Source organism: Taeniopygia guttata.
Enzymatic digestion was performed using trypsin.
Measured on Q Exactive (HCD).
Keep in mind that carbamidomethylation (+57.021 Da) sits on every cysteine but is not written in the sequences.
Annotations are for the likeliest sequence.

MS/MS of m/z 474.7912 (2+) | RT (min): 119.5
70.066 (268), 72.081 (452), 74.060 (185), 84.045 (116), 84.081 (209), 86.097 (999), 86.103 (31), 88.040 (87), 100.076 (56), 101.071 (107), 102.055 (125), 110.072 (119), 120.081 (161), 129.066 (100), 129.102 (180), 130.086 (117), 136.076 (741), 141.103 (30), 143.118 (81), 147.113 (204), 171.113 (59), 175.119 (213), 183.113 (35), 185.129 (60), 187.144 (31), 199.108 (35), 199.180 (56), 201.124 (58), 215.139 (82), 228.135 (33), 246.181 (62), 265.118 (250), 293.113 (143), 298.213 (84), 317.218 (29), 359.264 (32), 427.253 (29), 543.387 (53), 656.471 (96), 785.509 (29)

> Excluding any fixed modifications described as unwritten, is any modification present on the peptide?
Modifications to report: none.

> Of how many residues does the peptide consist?
Residues: 8.

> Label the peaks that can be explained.
y1 = 147.11 | y2 = 246.18 | y3 = 359.26 | y5 = 543.39 | y6 = 656.47 | y7 = 785.51 | b2 = 293.11 | y1-H2O = 129.10 | y1-NH3 = 130.09 | a2 = 265.12 | internal-LA = 185.13 | internal-LAL = 298.21 | internal-ELAL = 427.25 | immonium V = 72.08 | immonium E-H2O = 84.05 | immonium K-NH3 = 84.08 | immonium L/I = 86.10 | immonium E = 102.06 | immonium Y = 136.08

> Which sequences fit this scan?
#1 YELALIVK [99%]

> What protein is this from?
Small ribosomal subunit protein bS6m (B5FYX3), residues 4 to 11.